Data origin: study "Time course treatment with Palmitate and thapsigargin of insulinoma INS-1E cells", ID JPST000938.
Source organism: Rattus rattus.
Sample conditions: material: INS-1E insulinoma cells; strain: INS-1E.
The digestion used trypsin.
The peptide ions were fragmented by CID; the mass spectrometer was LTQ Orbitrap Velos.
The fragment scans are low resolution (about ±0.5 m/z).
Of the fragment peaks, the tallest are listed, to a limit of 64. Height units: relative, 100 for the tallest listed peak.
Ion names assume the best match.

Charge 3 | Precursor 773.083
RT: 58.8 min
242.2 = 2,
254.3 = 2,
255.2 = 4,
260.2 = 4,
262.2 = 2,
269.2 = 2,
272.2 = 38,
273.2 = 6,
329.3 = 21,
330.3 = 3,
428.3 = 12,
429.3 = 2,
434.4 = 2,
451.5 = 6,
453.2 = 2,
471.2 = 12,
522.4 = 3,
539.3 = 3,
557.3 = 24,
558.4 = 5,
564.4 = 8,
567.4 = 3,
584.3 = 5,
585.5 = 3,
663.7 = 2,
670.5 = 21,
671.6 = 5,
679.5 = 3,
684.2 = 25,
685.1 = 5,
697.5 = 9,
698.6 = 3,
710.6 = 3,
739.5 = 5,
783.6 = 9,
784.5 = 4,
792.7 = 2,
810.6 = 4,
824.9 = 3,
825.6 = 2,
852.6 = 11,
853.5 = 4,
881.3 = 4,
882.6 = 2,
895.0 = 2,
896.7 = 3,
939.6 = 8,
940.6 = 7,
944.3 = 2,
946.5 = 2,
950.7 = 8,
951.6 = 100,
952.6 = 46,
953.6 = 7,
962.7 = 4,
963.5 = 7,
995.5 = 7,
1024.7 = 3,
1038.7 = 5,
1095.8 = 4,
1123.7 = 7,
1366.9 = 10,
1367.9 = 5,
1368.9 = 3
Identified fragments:
272.2: y2
329.3: y3
428.3: y4
557.3: y5
670.5: y6
783.6: y7
896.7: y8
1366.9: y13
684.2: y13++
434.4: b1
739.5: b3
852.6: b4
951.6: b5
254.3: y2-H2O
255.2: y2-NH3
429.3: y4 13C
558.4: y5 13C
671.6: y6 13C
784.5: y7 13C
853.5: b4 13C
952.6: b5 13C
1367.9: y13 13C
Top hit: (+304.21)-ESW(+31.99)LVPGSNDLLLEVGPR (prob. 85%)
Modified residues: an iTRAQ 8-plex tag on the N-terminus and dioxidation on W3
Monoisotopic mass: 2316.2268 Da
Bonds covered: 11 of 17
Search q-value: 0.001
Source protein: Phosphoribosylformylglycinamidine synthase (Pfas, D4AB17)
Measured neutral mass: 2316.227 Da
Stretches of unproven order: S2-W3, P6-D10, P17-R18